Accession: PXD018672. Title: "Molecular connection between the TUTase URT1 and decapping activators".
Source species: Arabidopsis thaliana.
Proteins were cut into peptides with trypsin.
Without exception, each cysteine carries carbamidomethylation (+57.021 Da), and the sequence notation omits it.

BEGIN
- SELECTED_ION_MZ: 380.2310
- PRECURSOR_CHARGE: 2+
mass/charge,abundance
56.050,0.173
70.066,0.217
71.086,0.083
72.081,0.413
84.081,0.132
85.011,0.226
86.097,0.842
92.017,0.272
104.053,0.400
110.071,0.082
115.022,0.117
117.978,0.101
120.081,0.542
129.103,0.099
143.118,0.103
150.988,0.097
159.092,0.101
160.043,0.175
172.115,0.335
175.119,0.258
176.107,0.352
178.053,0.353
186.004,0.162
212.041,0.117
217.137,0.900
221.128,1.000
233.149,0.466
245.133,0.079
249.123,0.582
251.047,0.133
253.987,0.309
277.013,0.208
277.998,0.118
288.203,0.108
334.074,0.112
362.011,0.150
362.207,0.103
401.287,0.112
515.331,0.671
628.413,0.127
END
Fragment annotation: 175.119 -> y1 +R; 288.203 -> y2 +L; 515.331 -> y5 +AGV; 628.413 -> y6 +I; 245.133 -> b2 +MI; 217.137 -> a2; 72.081 -> imm V; 86.097 -> imm L/I; 104.053 -> imm M
Ranked matches:
* MIAGVLR	fairly high, 85%
Mods: none; Cleavages seen: 4 of 6; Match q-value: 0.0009; Measured neutral mass: 758.447 Da; Stretches of unproven order: A3-V5